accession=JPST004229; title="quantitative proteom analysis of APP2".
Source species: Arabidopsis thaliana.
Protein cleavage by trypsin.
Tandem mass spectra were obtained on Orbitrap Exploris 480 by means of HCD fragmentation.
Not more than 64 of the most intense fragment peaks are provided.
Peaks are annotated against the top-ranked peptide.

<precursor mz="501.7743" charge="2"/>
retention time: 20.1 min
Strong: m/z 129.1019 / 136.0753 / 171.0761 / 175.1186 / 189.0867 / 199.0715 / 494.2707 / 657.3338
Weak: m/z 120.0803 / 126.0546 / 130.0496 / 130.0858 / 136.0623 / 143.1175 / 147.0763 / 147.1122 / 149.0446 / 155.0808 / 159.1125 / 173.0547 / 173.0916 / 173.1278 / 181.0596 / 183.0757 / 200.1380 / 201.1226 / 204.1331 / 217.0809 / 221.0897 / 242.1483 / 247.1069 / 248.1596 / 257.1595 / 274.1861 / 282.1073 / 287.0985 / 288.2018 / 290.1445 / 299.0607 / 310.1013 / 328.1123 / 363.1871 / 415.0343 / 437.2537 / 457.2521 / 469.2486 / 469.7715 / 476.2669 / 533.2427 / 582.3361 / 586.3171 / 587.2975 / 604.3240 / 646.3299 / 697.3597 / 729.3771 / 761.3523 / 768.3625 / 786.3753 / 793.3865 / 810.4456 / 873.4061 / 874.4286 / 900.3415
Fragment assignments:
175.12  y1
533.24  y4
646.33  y5
761.35  y6
874.43  y7
469.25  y4-CH4SO
697.36  y6-CH4SO
469.77  p-CH4SO^2
First choice: KIDIPNM(ox)R [0.90]
Chemical formula: C42H75N13O13S; Calculated monoisotopic mass: 1001.5328 Da; Error: +1.2 ppm; Intensity explained: 11%; Bond coverage: 5 of 7; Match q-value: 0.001; Neutral mass: 1001.534 Da